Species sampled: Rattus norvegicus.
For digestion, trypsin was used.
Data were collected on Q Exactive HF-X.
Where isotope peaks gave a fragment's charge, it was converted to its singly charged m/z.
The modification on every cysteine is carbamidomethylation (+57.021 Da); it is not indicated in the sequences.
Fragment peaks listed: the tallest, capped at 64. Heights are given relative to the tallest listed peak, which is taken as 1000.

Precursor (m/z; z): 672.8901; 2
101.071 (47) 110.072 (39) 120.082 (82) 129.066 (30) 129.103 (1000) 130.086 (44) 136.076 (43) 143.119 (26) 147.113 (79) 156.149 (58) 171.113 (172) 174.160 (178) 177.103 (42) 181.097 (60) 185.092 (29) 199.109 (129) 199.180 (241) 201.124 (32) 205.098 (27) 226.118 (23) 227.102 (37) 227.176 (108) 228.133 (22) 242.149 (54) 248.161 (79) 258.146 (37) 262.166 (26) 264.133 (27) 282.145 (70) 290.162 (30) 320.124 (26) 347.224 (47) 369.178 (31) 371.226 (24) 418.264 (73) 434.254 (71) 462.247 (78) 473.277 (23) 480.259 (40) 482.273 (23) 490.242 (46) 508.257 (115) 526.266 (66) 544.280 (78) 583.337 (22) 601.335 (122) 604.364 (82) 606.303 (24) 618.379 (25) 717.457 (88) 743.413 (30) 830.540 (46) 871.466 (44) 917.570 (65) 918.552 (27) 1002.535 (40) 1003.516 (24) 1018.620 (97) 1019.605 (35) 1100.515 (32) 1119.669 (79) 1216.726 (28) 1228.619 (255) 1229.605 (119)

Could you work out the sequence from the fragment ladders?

The uncharged mass of the precursor at m/z 672.8901 (2+) is 1343.766 Da.

y ladder from the C-terminus, baseline water + proton = 19.018:
y1 147.113: +128.095 = K
y2 248.161: +101.048 = T
y3 347.224: +99.063 = V
y4 418.264: +71.040 = A
y6 618.379: +200.115 = a gap that fits L/I + S, or T + V (order open)
y7 717.457: +99.078 = V
y8 830.540: +113.083 = L/I
y9 917.570: +87.030 = S
y10 1018.620: +101.050 = T
y11 1119.669: +101.049 = T
y12 1216.726: +97.057 = P
Delta mass, final y ion to intact peptide (MH+): 128.05 = a gap that fits Q, or A + G (order open)

b ladder, starting at 1.007 for a proton, read from the N-terminus:
b ion 129.066: +128.059 = a gap that fits Q, or A + G (order open)
b ion 226.118: +97.052 = P

So far the sequence reads {128.059}PTTSLV{200.115}AVTK, with masses in place of the unread parts. Read L as L or I.

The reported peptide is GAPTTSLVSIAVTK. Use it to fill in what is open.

- GA: calculated 128.059, observed 128.059
- SI: calculated 200.116, observed 200.115
Whole peptide: calculated 1343.766 Da, measured 1343.766.

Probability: 99%
Assignments:
m/z 147.113: y1
m/z 248.161: y2
m/z 347.224: y3
m/z 418.264: y4
m/z 618.379: y6
m/z 717.457: y7
m/z 830.540: y8
m/z 917.570: y9
m/z 1018.620: y10
m/z 1119.669: y11
m/z 1216.726: y12
m/z 129.066: b2
m/z 226.118: b3
m/z 129.103: y1-18
m/z 130.086: y1-17
m/z 101.071: a2